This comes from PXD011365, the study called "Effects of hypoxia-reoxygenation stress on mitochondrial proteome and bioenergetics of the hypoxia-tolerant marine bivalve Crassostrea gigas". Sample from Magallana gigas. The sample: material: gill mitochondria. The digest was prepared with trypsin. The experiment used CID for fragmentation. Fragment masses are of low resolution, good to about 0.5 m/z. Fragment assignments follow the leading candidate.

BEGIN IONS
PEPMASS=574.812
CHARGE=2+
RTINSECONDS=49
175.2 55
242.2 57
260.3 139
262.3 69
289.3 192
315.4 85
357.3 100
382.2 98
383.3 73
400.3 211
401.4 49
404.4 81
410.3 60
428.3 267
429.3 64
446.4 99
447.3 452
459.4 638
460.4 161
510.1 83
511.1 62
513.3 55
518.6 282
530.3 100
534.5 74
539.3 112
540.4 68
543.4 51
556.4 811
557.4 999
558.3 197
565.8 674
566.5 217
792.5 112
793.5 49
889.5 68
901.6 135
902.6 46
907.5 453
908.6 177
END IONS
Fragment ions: y5 at 534.5, y7 +EE at 792.5, y8 +D at 907.5, y9^2 +K at 518.6, b2 +IK at 242.2, b3 +D at 357.3, b8 at 901.6, y8-18 at 889.5, precursor-18^2 at 565.8, y7 M+1 at 793.5, b8 M+1 at 902.6, y8 M+1 at 908.6
Candidates: {"IKDEETGKTK": "99%"}
Modified residues: none | Chemical formula: C48H85N13O19 | Theoretical neutral mass: 1147.6085 Da | Matched intensity: 29% | Bond coverage: 5 of 9 | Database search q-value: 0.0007 | From protein: methenyltetrahydrofolate cyclohydrolase (A0A8W8IQG9) | Protein's organism: Magallana gigas | Precursor neutral mass: 1147.609 Da